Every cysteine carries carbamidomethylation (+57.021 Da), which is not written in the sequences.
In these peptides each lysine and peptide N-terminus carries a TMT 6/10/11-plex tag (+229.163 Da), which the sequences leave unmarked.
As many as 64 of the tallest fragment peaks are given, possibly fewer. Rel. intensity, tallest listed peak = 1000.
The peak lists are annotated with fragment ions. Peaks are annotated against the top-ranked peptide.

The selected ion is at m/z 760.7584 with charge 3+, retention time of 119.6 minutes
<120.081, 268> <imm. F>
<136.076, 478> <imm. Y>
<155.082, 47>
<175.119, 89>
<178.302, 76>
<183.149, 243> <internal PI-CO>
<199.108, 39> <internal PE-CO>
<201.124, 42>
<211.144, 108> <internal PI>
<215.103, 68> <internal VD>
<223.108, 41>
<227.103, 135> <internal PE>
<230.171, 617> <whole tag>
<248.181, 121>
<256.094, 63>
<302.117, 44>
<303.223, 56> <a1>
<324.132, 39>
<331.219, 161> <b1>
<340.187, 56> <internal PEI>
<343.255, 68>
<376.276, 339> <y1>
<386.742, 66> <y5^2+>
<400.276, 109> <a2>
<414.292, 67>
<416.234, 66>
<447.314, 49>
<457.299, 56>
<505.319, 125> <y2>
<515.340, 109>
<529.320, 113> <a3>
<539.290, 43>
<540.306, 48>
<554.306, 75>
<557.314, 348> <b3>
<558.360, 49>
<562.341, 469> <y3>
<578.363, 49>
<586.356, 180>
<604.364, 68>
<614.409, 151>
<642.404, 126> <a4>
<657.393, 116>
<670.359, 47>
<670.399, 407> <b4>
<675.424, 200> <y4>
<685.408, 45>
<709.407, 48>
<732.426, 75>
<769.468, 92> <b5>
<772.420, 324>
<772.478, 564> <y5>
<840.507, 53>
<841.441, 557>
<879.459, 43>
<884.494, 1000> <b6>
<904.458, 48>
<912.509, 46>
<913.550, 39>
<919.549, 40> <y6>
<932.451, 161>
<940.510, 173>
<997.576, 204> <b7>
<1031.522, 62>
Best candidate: TPEIVDLYSNFPIGEK
Est. probability: 0.99
Molecular formula: C100[13C]8H168N20[15N]2O31; Calculated mass: 2279.2455 Da; Matched intensity: 65%; Backbone bonds with an ion: 12 of 15; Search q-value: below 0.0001; Source protein: Cyclin-G-associated kinase (Gak, Q99KY4); Species: Mus musculus; Neutral mass: 2279.253 Da

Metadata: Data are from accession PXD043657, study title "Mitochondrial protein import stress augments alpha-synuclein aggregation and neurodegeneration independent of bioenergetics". Taxonomy: Mus musculus. Cleavage enzyme: trypsin. The mass spectrometer used for acquisition was Orbitrap Fusion Lumos.